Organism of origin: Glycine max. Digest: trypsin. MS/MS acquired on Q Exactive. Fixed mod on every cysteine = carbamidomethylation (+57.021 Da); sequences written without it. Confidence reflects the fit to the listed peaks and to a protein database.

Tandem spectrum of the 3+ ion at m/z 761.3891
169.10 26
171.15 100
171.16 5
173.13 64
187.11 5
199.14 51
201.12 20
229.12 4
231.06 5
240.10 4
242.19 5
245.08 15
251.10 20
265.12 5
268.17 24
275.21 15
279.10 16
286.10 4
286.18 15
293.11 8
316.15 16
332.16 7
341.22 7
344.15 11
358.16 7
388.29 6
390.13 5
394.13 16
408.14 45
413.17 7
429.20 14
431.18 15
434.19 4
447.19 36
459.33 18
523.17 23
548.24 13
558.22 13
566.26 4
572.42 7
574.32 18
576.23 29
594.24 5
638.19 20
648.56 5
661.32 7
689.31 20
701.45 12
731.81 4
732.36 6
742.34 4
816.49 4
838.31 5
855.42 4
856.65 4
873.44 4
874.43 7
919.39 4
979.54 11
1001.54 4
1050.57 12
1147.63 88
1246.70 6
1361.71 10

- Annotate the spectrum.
  169.10,internal-PA
171.15,a2
173.13,internal-SI-28
187.11,internal-VS
199.14,b2
201.12,internal-SI
229.12,internal-ID
231.06,internal-DD
242.19,internal-LK
245.08,internal-ED
251.10,internal-DY-28
265.12,internal-YE-28
268.17,b3-18
275.21,y2
279.10,internal-DY
286.18,b3
293.11,internal-YE
316.15,internal-SID
332.16,internal-PAY
344.15,internal-IDD
358.16,internal-DEL
388.29,y3
390.13,internal-DYE-18
394.13,internal-DDY
408.14,internal-DYE
429.20,internal-DELA
431.18,internal-SIDD
447.19,internal-PAYD
459.33,y4
523.17,internal-DDYE
572.42,y5
574.32,y10(2+)
576.23,internal-PAYDE
689.31,internal-PAYDEL
701.45,y6
816.49,y7
979.54,y8
1050.57,y9
1147.63,y10
1246.70,y11

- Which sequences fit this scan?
  VVSIDDYEDVPAYDELALKK
Match probability: 0.99

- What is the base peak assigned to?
  m/z 171.15 is labelled a2, which refers to the first 2 residues (VV), charge 1+, minus CO.